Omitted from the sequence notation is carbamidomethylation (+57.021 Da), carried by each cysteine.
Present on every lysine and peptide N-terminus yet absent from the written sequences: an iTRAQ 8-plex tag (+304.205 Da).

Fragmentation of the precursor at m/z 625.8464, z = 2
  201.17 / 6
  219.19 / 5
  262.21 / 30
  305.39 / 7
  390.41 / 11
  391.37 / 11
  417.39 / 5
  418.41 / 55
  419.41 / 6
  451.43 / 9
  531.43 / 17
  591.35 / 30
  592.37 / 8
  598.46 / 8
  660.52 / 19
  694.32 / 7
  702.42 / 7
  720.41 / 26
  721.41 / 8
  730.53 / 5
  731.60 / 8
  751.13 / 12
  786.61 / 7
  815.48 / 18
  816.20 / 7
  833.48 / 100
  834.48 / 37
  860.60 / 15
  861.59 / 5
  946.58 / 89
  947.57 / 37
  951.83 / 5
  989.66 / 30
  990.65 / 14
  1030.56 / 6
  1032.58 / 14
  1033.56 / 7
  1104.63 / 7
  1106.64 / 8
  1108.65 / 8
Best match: IIEAEESR (confidence 99%)
PTMs: only the fixed ones | Molecular formula: C46[13C]7H91N14[15N]O19 | Calculated mass: 1249.6821 Da | Intensity explained: 63% | Bonds covered: 6 of 7 | Protein match: DnaJ homolog subfamily C member 11 (Dnajc11, A6IUF7) | Location: 452-459 | Observed mass: 1249.678 Da | Stretches of unproven order: S7-R8
Peak annotations: 262.21 [y2 +SR], 591.35 [y5 +AEE], 720.41 [y6 +E], 833.48 [y7 +I], 417.39 [y7++], 418.41 [b1 +I], 531.43 [b2 +I], 660.52 [b3 +E], 731.60 [b4 +A], 860.60 [b5 +E], 989.66 [b6 +E], 702.42 [y6-H2O], 815.48 [y7-H2O], 390.41 [a1], 419.41 [b1 iso1], 592.37 [y5 iso1], 721.41 [y6 iso1], 834.48 [y7 iso1], 861.59 [b5 iso1], 990.65 [b6 iso1]

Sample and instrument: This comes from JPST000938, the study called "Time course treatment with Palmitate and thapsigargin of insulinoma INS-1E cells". The sample was obtained from Rattus rattus. Experimental condition: material: INS-1E insulinoma cells; strain: INS-1E. The enzyme used for digestion was trypsin. The fragmentation method was CID, and the measurements were made on LTQ Orbitrap Velos. Fragment tolerance: 0.5 m/z.